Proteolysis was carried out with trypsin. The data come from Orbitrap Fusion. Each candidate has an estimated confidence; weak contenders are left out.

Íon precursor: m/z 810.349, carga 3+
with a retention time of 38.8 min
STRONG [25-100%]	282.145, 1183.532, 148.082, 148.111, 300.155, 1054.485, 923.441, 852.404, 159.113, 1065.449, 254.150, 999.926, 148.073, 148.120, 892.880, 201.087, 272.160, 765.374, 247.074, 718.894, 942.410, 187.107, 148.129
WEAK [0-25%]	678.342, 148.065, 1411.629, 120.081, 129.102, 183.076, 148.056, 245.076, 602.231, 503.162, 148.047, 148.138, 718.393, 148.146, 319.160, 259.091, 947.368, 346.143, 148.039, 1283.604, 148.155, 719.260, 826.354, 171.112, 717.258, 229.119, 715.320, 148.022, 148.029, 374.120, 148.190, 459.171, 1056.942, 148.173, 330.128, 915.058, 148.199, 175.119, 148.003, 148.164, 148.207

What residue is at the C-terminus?
The residue is lysine (K).

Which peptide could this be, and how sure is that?
[Acetyl]-ASVMDVDEEEVEMASSSSGKGDK (99%)

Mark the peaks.
b3-H2O+ at 282.15; y12+ at 1183.53; b3+ at 300.16; y11+ at 1054.49; y10+ at 923.44; y9+ at 852.40; int. SV-CO at 159.11; y20++ at 1065.45; y19++ at 999.93; y17++ at 892.88; b2+ at 201.09; a3+ at 272.16; y8+ at 765.37; int. MD at 247.07; y18++ at 942.41; int. SV at 187.11; y7+ at 678.34; y14+ at 1411.63; y1-H2O+ at 129.10; b2-H2O+ at 183.08; int. DE at 245.08; int. DEEE at 503.16; y3+ at 319.16; int. EE at 259.09; int. VMD at 346.14; y16-H2O++ at 826.35; int. EV at 229.12; int. DEE at 374.12; int. DVDE at 459.17; y20-NH3++ at 1056.94; int. DVD at 330.13